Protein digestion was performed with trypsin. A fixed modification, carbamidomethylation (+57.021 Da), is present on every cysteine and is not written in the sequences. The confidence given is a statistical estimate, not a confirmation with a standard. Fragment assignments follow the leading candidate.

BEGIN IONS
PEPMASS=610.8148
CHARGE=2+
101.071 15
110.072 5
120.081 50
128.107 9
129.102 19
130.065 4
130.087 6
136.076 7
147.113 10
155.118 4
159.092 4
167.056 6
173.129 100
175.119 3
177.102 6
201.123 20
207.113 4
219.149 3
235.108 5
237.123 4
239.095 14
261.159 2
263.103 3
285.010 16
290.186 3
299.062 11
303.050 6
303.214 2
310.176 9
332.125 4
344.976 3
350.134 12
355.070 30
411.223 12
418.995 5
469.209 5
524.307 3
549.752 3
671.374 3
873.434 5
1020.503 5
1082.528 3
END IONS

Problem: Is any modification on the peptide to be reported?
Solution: Modifications to report: none.

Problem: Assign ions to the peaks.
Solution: 147.113 [y1 +K], 310.176 [y2 +Y], 411.223 [y3 +T], 524.307 [y4 +L], 671.374 [y5 +F], 873.434 [y7 +SD], 1020.503 [y8 +F], 201.123 [b2 +TV], 129.102 [y1-H2O], 130.087 [y1-NH3], 173.129 [a2], 207.113 [int(FS-CO)], 235.108 [int(FS)], 261.159 [int(FL)], 263.103 [int(DF)], 332.125 [int(FSD-H2O)], 350.134 [int(FSD)], 120.081 [imm(F)], 136.076 [imm(Y)]

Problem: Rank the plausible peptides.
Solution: TVFSDFLTYK
Conf.: almost certain
Other possibilities: n/a

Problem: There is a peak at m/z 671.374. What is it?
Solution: The peak at m/z 671.374 is the ion y5, which here means the last 5 residues (FLTYK), charge 1+.

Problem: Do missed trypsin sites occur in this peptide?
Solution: None present.